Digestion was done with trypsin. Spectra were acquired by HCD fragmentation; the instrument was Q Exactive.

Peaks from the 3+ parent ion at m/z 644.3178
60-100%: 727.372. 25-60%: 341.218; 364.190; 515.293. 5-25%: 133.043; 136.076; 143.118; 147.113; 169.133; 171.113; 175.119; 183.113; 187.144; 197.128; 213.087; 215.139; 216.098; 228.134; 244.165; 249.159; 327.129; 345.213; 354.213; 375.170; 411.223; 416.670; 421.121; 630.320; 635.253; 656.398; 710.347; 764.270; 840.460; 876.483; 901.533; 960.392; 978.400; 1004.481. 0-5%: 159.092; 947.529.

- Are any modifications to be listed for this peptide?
  Yes, as follows: carbamidomethylation on C3.

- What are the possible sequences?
  1) TLC[Carbamidomethyl]MESQQILPDGSPVR	99%

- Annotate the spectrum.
  175.119 = y1; 515.293 = y5; 630.320 = y6; 727.372 = y7; 364.190 = y7(2+); 840.460 = y8; 215.139 = b2; 375.170 = b3; 635.253 = b5; 978.400 = b8; 354.213 = y3-17; 710.347 = y7-17; 197.128 = b2-18; 960.392 = b8-18; 187.144 = a2; 213.087 = internal PD; 216.098 = internal SQ; 421.121 = internal C[Carbamidomethyl]ME; 133.043 = imm C(cam)
Probably mixed in: AGVLAGYPVVDVK, charge 2, m/z 644.37; its peaks: 147.113 = y1; 228.134 = b3; 341.218 = b4; 656.398 = y6; 876.483 = y8